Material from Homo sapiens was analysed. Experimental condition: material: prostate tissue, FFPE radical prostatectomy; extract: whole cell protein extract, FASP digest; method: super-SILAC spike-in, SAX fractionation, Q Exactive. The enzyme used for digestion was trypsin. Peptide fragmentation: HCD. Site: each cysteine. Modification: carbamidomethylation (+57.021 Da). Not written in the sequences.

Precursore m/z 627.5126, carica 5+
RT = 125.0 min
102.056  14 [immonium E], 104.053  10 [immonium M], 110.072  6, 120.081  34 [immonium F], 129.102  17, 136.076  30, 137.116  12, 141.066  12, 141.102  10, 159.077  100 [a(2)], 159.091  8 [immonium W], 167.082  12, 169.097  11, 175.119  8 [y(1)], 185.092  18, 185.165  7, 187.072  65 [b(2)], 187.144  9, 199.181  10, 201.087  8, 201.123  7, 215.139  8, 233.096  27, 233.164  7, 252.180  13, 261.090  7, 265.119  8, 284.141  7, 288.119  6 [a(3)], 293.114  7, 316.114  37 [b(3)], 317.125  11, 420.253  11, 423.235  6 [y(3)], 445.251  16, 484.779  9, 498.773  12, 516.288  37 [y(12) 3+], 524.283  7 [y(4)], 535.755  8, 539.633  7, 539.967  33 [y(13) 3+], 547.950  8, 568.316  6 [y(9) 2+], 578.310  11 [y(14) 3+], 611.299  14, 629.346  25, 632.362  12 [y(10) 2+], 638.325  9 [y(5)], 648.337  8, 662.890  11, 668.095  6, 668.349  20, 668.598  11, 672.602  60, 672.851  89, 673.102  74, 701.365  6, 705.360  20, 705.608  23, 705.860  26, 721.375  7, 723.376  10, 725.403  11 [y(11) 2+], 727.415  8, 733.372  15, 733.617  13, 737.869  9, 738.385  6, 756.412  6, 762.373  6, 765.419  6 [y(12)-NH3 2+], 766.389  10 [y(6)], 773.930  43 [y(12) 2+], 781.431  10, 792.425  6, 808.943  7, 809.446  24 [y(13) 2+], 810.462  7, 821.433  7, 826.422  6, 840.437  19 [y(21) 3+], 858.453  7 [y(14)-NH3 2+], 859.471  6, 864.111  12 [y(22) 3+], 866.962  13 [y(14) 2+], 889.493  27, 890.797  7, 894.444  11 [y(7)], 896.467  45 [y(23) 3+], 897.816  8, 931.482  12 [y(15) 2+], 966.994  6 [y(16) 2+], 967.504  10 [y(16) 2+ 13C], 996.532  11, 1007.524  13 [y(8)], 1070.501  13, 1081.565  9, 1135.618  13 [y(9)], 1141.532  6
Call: DAEMPATEKDLAEDAPWKKIQQNTFTR
ID confidence: 0.99
Bond coverage: 20 of 26
From protein: Filamin-A (FLNA, P21333)
Observed mass: 3132.527 Da